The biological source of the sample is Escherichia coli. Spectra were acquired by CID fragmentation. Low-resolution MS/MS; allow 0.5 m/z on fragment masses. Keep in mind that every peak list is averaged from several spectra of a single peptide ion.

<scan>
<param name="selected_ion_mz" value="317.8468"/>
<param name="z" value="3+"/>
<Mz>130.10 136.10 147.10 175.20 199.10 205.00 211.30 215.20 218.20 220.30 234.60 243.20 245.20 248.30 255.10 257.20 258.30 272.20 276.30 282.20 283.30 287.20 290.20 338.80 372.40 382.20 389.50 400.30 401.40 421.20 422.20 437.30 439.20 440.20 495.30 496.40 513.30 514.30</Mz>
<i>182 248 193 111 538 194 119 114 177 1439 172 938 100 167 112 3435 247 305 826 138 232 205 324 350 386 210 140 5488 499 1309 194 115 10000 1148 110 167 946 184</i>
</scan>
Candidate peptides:
1. ATNLLYTR (very strong, 99%)
Chemical formula: C42H70N12O13
Calculated monoisotopic mass: 950.5185 Da
Protein match: DNA protection during starvation protein (dps, P0ABT2)
Protein positions: 11-18
Organism: Escherichia coli
Matched peaks: 276.30 (y2), 439.20 (y3), 220.30 (y3^2), 287.20 (b3), 400.30 (b4), 513.30 (b5), 257.20 (b5^2), 338.80 (b6^2), 421.20 (y3-H2O), 136.10 (Imm-Y), 401.40 (b4 isotope), 422.20 (y3-H2O isotope), 440.20 (y3 isotope), 514.30 (b5 isotope)